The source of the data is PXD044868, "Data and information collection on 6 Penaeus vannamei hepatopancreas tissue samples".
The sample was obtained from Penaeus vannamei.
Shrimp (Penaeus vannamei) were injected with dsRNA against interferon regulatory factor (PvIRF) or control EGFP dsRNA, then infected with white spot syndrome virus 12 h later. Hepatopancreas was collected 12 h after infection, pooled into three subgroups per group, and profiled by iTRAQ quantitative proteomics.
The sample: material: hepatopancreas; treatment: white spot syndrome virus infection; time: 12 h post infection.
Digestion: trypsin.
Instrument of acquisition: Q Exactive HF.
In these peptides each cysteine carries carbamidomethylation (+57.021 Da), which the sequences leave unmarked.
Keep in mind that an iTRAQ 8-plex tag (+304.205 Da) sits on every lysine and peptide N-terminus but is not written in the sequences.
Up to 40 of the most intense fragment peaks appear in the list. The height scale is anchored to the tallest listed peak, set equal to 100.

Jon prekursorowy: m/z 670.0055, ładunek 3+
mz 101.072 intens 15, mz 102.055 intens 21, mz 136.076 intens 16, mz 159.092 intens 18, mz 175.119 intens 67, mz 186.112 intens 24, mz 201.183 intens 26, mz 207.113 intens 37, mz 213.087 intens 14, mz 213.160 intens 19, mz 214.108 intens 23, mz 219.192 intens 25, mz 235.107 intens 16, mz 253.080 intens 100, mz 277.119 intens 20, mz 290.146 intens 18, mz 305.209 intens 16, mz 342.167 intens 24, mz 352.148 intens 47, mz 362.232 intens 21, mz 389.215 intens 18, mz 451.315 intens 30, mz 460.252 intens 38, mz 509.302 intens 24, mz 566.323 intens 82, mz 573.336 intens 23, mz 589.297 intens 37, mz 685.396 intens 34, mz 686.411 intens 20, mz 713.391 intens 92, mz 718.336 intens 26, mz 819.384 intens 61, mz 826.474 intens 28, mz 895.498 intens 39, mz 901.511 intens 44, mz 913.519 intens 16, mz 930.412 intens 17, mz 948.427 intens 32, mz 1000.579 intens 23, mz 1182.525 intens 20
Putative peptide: GFGFLSFETEEAVDR (99%)
Share of listed intensity explained: 60%
Bonds covered: 14 of 14
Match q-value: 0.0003
Peak labels: immonium E at 102.055; y1 at 175.119; internal SF-CO at 207.113; internal SF at 235.107; internal FE at 277.119; y2 at 290.146; b1 at 362.232; y3 at 389.215; y4 at 460.252; b2 at 509.302; b3 at 566.323; y5 at 589.297; a4 at 685.396; b4 at 713.391; y6 at 718.336; y7 at 819.384; b5 at 826.474; b6-H2O at 895.498; b6 at 913.519; y8-H2O at 930.412; y8 at 948.427; y10 at 1182.525